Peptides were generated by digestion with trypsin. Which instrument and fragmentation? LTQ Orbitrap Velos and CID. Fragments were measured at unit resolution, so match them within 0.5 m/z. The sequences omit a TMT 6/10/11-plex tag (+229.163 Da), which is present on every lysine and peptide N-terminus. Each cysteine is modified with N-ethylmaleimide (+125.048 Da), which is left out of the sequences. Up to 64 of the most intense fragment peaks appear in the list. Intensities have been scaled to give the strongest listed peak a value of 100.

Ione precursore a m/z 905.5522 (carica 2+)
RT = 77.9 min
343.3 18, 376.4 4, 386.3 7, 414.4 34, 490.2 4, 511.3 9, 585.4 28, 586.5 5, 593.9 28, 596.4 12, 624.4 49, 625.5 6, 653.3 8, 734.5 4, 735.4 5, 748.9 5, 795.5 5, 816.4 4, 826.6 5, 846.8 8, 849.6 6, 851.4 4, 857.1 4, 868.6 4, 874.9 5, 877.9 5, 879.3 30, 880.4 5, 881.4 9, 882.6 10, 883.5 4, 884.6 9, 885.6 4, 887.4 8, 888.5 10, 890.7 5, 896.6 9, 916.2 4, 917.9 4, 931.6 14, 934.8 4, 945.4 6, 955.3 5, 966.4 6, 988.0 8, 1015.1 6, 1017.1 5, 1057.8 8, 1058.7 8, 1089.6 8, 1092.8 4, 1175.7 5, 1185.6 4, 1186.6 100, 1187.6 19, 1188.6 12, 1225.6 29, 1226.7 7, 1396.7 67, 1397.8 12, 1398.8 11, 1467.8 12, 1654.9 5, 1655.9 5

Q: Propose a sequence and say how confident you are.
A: LAPLPPLPEYGGK (very strong, 99%)

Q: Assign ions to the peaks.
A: 343.3 (b1); 376.4 (y1); 386.3 (a2); 414.4 (b2); 490.2 (y3); 511.3 (b3); 593.9 (y9²⁺); 596.4 (a4); 624.4 (b4); 625.5 (b4 M+1); 653.3 (y4); 734.5 (y12²⁺); 879.3 (y6); 880.4 (y6 M+1); 896.6 (prec-H2O²⁺); 931.6 (b7); 1089.6 (y8); 1186.6 (y9); 1187.6 (y9 M+1); 1396.7 (y11); 1397.8 (y11 M+1); 1467.8 (y12)

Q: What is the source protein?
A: ATP synthase peripheral stalk subunit b, mitochondrial (Atp5pb, Q9CQQ7), residues 41 to 53.

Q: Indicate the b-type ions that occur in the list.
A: b1, b2, b3, b4 and b7.